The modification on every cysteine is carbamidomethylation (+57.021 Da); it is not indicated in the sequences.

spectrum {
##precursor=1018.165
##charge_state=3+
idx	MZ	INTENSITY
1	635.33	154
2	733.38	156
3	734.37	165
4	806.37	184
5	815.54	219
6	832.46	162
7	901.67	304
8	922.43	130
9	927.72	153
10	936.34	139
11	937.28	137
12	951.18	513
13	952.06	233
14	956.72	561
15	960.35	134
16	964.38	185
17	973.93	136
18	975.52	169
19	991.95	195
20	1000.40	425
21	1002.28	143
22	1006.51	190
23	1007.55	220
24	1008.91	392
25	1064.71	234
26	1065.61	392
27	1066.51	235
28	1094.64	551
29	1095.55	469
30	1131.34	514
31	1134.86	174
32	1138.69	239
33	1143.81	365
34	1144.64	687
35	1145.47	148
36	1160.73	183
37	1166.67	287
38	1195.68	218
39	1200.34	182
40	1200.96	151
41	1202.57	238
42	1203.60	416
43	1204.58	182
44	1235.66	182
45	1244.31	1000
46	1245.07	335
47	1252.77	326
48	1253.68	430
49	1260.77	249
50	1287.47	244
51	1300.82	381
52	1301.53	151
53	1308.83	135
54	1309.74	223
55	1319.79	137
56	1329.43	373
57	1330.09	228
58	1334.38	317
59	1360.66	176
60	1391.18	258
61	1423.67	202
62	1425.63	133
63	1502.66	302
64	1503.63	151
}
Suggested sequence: AGGPLGLSIVGGSDHSSHPFGMEEPGVFVSK [0.99]
Mods: none | Elemental formula: C135H206N36O43S | Source protein: Protein lap4 (CGI_10025025, K1QIL3) | Taxon: Magallana gigas | Stretches of unproven order: A1-G3, P4-L5, G12-D14, H15-H18, P19-E24, P25-V27, V29-K31
Peak annotations: 635.33 -> b8-H2O, 733.38 -> y7, 815.54 -> b18^2 or y15-H2O^2, 922.43 -> b11, 936.34 -> y17^2, 956.72 -> y28^3, 1094.64 -> y21^2, 1143.81 -> y22^2, 1160.73 -> b24^2, 1200.96 -> y23^2, 1244.31 -> y24^2, 1287.47 -> b27^2, 1300.82 -> y25^2, 1329.43 -> y26^2, 1360.66 -> b28^2, 1423.67 -> y13

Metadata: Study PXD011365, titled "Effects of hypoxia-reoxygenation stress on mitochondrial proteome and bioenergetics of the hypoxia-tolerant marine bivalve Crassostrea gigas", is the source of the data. This one is from Magallana gigas. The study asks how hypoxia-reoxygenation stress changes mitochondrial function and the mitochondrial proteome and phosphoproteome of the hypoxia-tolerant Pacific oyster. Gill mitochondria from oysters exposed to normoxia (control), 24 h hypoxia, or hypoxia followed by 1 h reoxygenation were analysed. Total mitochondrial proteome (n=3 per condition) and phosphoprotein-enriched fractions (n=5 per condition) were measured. Sample conditions: material: gill mitochondria; extract: phosphoprotein-enriched mitochondrial proteins. Protease: trypsin. Fragments were measured at unit resolution, so match them within 0.5 m/z.